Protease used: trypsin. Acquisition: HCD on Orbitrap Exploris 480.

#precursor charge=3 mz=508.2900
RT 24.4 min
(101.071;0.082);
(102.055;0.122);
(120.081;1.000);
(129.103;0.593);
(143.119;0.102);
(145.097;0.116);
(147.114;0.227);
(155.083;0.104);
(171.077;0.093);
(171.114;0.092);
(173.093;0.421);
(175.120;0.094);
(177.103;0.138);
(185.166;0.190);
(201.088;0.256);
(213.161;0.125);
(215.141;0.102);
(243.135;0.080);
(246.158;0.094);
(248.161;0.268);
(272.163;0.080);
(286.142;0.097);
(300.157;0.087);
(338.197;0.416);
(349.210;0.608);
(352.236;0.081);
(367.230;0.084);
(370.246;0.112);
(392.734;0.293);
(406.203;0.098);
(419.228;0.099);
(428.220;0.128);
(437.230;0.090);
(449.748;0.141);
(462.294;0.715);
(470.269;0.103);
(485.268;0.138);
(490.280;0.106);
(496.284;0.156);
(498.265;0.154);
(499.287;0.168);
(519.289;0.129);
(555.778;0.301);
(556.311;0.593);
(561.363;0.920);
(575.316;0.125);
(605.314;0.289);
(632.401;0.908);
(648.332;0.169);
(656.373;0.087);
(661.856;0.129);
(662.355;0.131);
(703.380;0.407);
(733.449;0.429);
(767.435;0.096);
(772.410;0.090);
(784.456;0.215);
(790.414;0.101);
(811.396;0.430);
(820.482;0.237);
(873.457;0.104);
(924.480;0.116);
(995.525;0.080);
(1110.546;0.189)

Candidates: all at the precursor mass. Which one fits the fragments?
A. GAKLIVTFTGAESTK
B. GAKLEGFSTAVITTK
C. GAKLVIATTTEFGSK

B, i.e. GAKLEGFSTAVITTK. Ion types: b and y; matched: 3 for A, 14 for B and 2 for C.

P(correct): 0.99
Peaks accounted for: 120.081 is imm. F, 561.363 is y5, 632.401 is y6, 462.294 is y4, 349.210 is y3, 556.311 is b6, 129.103 is y1-H2O, 733.449 is y7, 173.093 is int. TA, 703.380 is b7, 248.161 is y2, 820.482 is y8, 147.114 is y1, 185.166 is int. VI-CO, 499.287 is b5, 213.161 is int. VI, 102.055 is imm. E, 145.097 is int. TA-CO, 370.246 is b4, 155.083 is int. TA-H2O, 873.457 is b9-H2O, 215.141 is int. IT, 143.119 is int. AV-CO, 790.414 is b8, 171.114 is int. AV, 437.230 is b9-H2O++, 300.157 is int. LEG, 367.230 is y7++, 101.071 is a2, 352.236 is b4-H2O, 272.163 is int. TAV, 243.135 is int. LE
Probably mixed in: AEIVDAIYEKTDR (3+), giving 175.120 is y1, 201.088 is b2, 519.289 is y4, 648.332 is y5, 811.396 is y6, 924.480 is y7, 995.525 is y8, 1110.546 is y9